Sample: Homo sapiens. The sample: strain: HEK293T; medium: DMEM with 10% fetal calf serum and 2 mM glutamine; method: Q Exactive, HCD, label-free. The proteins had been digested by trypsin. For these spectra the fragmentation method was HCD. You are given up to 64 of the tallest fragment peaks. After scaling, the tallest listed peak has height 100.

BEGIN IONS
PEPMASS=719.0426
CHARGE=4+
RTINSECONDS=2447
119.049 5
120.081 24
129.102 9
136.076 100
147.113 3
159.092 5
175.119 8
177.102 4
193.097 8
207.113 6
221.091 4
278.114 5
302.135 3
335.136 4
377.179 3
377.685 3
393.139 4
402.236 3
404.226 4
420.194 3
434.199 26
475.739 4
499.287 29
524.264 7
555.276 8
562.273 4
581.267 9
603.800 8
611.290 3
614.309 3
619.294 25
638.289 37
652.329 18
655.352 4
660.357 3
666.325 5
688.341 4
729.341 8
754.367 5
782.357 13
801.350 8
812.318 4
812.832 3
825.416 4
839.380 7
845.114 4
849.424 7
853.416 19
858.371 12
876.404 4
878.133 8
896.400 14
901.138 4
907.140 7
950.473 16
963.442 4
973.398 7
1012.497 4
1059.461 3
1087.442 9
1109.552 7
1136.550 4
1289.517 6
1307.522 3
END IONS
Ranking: {"RGAYGGGYGGYDDYNGYNDGYGFGSDR": "confident"}
Modifications: none
Molecular formula: C125H161N35O45
Theoretical neutral mass: 2872.1386 Da
Taxon: Homo sapiens
Order taken from the database: R1-G6, Y14-N15, S25-D26
Peak labels:
120.08 → F immonium
136.08 → Y immonium
175.12 → y1
193.10 → int YG-CO
221.09 → int YG
278.11 → int YN
335.14 → int YNG
377.18 → y3
393.14 → int DYN
420.19 → b9 2+
434.20 → y4
562.27 → b6
581.27 → y5
619.29 → b7
638.29 → y6
754.37 → a8
782.36 → b8
801.35 → y7
812.32 → b16 2+
839.38 → b9
858.37 → y8
896.40 → b10
973.40 → y9
1059.46 → b11
1087.44 → y10
1289.52 → b13
1307.52 → y12